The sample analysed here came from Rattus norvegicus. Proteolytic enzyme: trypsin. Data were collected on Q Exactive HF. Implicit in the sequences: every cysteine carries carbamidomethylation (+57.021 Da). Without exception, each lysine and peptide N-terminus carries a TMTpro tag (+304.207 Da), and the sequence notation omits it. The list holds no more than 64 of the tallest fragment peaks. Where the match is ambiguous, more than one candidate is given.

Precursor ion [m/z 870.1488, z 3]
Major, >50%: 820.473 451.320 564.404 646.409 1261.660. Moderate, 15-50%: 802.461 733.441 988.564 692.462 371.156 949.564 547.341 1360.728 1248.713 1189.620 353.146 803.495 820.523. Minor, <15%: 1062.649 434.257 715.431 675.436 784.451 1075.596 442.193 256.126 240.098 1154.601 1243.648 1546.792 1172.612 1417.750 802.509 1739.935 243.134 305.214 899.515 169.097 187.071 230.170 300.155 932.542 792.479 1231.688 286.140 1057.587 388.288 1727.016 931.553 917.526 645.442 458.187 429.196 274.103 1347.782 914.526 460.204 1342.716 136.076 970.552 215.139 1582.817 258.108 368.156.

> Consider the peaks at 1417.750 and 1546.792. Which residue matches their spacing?
Gap: 129.042 | Match: glutamate (E) | Residue mass: 129.043

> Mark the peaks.
451.320 y1 +K | 564.404 y2 +L | 692.462 y3 +Q | 820.523 y4 +Q | 949.564 y5 +E | 1062.649 y6 +L | 1248.713 y8 +GE | 1347.782 y9 +V | 434.257 b1 +E | 547.341 b2 +I | 646.409 b3 +V | 733.441 b4 +S | 820.473 b5 +S | 917.526 b6 +P | 988.564 b7 +A | 1075.596 b8 +S | 1261.660 b10 +DA | 1360.728 b11 +V | 1417.750 b12 +G | 1546.792 b13 +E | 675.436 y3-NH3 | 802.509 y4-H2O | 803.495 y4-NH3 | 931.553 y5-H2O | 932.542 y5-NH3 | 1231.688 y8-NH3 | 715.431 b4-H2O | 802.461 b5-H2O | 899.515 b6-H2O | 970.552 b7-H2O | 1057.587 b8-H2O | 1172.612 b9-H2O | 1243.648 b10-H2O | 1342.716 b11-H2O | 792.479 a5 | 169.097 int PA | 187.071 int DA | 215.139 int EL-CO | 240.098 int EQ-H2O | 243.134 int EL | 258.108 int EQ | 274.103 int ASD | 286.140 int DAV | 300.155 int GEL | 371.156 int PASD | 429.196 int GELE | 442.193 int PASDA | 305.214 intact tag

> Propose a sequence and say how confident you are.
EIVSSPASDAVGELEQQLK [confident]

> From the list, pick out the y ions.
y1, y2, y3, y4, y5, y6, y8 and y9.

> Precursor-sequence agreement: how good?
Calculated m/z: 870.1490; error: -0.3 ppm.